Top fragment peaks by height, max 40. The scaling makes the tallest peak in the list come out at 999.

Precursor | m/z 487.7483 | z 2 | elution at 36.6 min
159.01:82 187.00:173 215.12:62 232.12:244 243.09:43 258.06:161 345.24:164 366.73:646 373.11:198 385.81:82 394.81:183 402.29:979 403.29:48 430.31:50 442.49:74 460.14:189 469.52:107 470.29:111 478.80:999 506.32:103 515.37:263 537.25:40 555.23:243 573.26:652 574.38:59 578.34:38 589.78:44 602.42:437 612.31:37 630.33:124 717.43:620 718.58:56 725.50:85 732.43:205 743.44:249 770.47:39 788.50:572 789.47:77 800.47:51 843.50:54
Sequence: DAADSLGLGR [confident, 99%]
Mods: none; Molecular formula: C39H67N13O16; Calculated mass: 973.4829 Da; Bond coverage: 9 of 9; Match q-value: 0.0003
Identified fragments:
159.01 82 a2
187.00 173 b2
215.12 62 y2-NH3
232.12 244 y2
243.09 43 ?
258.06 161 b3
345.24 164 y3
366.73 646 ?
373.11 198 b4
385.81 82 y8-H2O++
394.81 183 y8++
402.29 979 y4
403.29 48 y4 isotope
430.31 50 y9++
442.49 74 ?
460.14 189 b5
469.52 107 ?
470.29 111 ?
478.80 999 parent-H2O++
506.32 103 ?
515.37 263 y5
537.25 40 ?
555.23 243 b6-H2O
573.26 652 b6
574.38 59 b6 isotope
578.34 38 ?
589.78 44 ?
602.42 437 y6
612.31 37 b7-H2O
630.33 124 b7
717.43 620 y7
718.58 56 y7 isotope
725.50 85 ?
732.43 205 ?
743.44 249 b8
770.47 39 y8-H2O
788.50 572 y8
789.47 77 y8 isotope
800.47 51 b9
843.50 54 ?

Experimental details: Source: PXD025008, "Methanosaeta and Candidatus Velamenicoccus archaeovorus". Sample conditions: run type: fraction series; organism: Methanosaeta and Candidatus Velamenicoccus archaeovorus (enrichment culture); material: cells; medium: methanogenic medium with limonene as carbon source; fraction: gel slice 10. Protein cleavage by trypsin. Instrument = LTQ Orbitrap Velos; fragmentation = CID. MS2 resolution: low (0.5 m/z tolerance).